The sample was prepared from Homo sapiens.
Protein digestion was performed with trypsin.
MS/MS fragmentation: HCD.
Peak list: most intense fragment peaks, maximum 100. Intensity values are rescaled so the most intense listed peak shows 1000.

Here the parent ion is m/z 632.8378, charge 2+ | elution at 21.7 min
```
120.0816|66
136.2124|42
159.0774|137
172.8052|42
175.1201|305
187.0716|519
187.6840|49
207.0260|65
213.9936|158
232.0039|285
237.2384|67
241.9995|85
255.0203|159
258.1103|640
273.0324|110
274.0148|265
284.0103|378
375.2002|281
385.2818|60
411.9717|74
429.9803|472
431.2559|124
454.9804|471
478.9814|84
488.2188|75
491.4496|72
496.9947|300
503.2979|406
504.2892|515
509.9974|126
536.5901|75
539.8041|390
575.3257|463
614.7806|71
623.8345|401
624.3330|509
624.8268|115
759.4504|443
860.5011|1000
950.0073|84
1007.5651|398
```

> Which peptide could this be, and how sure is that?
* DAAFTQKKAER, probability 0.99

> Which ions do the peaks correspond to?
120.0816: F immonium
159.0774: a(2)
175.1201: y(1)
187.0716: b(2)
258.1103: b(3)
375.2002: y(3)
488.2188: b(5)-H2O
503.2979: y(4)
504.2892: y(8)(2+)
539.8041: y(9)(2+)
575.3257: y(10)(2+)
623.8345: parent-H2O(2+)
624.3330: parent-NH3(2+)
759.4504: y(6)
860.5011: y(7)
1007.5651: y(8)

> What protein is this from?
Complexin-4 (CPLX4, Q7Z7G2), residues 60 to 70.

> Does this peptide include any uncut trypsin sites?
Cleavage was missed after K7 and K8, for a total of 2.

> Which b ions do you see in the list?
b2 and b3.

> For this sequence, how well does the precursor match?
The theoretical m/z is 632.8359, which gives an error of +3.1 ppm.